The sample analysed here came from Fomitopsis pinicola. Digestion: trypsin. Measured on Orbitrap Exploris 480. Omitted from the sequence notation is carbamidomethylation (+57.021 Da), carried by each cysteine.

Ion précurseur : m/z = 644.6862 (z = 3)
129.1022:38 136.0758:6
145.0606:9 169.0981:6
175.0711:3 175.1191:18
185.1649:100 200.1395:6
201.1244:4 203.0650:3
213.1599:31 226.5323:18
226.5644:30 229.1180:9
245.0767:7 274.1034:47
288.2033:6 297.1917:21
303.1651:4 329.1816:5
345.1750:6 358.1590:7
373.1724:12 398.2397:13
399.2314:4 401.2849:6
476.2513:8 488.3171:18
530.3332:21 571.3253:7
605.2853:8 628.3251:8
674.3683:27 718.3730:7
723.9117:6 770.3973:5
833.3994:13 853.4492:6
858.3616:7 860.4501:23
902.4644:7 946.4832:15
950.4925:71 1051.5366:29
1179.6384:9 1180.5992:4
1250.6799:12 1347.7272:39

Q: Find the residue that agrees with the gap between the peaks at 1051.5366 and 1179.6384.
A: A residue mass of 128.0950, that of lysine (K), matches the observed gap of 128.1018.

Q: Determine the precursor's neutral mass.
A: It comes to 1931.037 Da, via (m/z − 1.00728) × 3.

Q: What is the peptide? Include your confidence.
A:
* LVSGEVPAKTPSYDLSIR (99%)

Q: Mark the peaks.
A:
mz,ion
185.1649,a_2
950.4925,y_8
274.1034,int SGE
1347.7272,y_12
213.1599,b_2
1051.5366,y_9
674.3683,y_12++
860.4501,y_16++
297.1917,int PAK
175.1191,y_1
488.3171,y_4
398.2397,int PAKT
1250.6799,y_11
373.1724,int VSGE
229.1180,int EV
1179.6384,y_10
145.0606,int SG
136.0758,Imm-Y
169.0981,int PA
288.2033,y_2
853.4492,y_7
200.1395,int AK
201.1244,int LS